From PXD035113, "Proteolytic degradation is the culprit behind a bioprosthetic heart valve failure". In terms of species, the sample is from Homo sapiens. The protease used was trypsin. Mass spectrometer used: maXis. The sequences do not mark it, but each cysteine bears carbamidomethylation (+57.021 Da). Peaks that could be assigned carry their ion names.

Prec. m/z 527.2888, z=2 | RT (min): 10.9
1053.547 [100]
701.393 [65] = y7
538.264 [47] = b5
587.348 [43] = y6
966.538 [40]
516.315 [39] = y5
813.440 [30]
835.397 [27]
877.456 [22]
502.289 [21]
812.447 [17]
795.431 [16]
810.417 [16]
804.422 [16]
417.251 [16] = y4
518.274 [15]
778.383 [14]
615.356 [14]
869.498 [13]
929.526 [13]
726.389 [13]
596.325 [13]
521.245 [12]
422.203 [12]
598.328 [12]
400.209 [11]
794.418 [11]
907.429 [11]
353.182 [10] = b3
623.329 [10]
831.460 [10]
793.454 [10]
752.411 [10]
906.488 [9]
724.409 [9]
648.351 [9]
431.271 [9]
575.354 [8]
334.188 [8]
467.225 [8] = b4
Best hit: [Glu->pyro-Glu]-EIQNAVNGVK
Confidence in the match: 35%
Observed mass: 1052.563 Da